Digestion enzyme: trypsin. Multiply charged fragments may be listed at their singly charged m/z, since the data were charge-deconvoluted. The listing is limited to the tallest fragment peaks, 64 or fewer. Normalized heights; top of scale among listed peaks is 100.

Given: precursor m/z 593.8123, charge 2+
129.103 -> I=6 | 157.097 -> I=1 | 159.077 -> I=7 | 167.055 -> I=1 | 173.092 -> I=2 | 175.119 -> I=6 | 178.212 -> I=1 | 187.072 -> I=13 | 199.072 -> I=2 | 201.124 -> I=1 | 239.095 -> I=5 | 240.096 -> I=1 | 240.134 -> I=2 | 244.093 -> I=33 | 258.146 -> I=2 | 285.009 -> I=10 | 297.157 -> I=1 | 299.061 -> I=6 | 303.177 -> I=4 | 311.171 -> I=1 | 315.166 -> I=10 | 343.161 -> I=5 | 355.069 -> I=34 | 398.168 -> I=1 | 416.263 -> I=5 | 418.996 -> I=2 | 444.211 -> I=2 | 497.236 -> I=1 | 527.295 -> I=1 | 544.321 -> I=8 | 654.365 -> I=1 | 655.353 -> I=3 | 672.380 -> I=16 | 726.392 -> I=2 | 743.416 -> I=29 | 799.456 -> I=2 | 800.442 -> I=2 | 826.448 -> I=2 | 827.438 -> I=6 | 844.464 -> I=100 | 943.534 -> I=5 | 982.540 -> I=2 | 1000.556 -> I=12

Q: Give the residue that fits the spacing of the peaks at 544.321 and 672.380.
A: Observed difference: 128.059. Matching residue: glutamine (Q). Residue mass: 128.059.

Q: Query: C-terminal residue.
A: R = arginine.

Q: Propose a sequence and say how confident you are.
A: DAGVTAQQLQR
Confidence in the match: almost certain, 99%
Could also be: none found

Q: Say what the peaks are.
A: 175.12: y1, 303.18: y2, 416.26: y3, 544.32: y4, 672.38: y5, 743.42: y6, 844.46: y7, 943.53: y8, 1000.56: y9, 187.07: b2, 244.09: b3, 343.16: b4, 444.21: b5, 527.30: y4-NH3, 655.35: y5-NH3, 726.39: y6-NH3, 826.45: y7-H2O, 827.44: y7-NH3, 982.54: y9-H2O, 497.24: b6-H2O, 159.08: a2, 315.17: a4, 129.10: int GV-CO, 157.10: int GV, 173.09: int TA, 201.12: int VT, 240.13: int GVT-H2O, 258.15: int GVT

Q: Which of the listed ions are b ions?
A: b2, b3, b4 and b5.

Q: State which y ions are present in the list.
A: y1, y2, y3, y4, y5, y6, y7, y8 and y9.